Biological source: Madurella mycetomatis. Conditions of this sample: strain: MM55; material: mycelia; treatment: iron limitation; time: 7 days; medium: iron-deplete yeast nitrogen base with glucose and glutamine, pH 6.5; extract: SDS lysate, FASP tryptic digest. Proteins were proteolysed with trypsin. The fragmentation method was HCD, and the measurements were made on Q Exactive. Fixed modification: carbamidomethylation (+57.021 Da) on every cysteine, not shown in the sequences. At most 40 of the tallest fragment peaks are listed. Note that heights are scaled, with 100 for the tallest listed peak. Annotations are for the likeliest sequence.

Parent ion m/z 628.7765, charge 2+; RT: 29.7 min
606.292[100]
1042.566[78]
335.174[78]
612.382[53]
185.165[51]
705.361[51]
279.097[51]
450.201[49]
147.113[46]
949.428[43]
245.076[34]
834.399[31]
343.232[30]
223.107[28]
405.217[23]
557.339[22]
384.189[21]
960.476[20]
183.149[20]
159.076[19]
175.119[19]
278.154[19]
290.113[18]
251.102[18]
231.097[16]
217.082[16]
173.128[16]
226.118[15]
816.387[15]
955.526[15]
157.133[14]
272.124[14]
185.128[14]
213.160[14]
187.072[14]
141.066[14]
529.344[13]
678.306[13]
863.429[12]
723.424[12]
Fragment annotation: 147.113: y1 +K; 278.154: y2 +M; 335.174: y3 +G; 450.201: y4 +D; 606.292: y6 +GV; 705.361: y7 +V; 834.399: y8 +E; 949.428: y9 +D; 816.387: y8-H2O; 290.113: b3-H2O; 272.124: int(GVD)
Top candidate: GSYDEVGVDGMK - 99%
Modifications: none
Elemental formula: C52H81N13O21S
Monoisotopic mass: 1255.5391 Da
Intensity explained: 40%
Bonds covered: 8 of 11
Protein match: Carboxymethylenebutenolidase (MMYC01_202086, A0A175WBL9)
Residues: 29-40
Protein's organism: Madurella mycetomatis
Residues whose order the peaks leave open: G1-Y3, G7-V8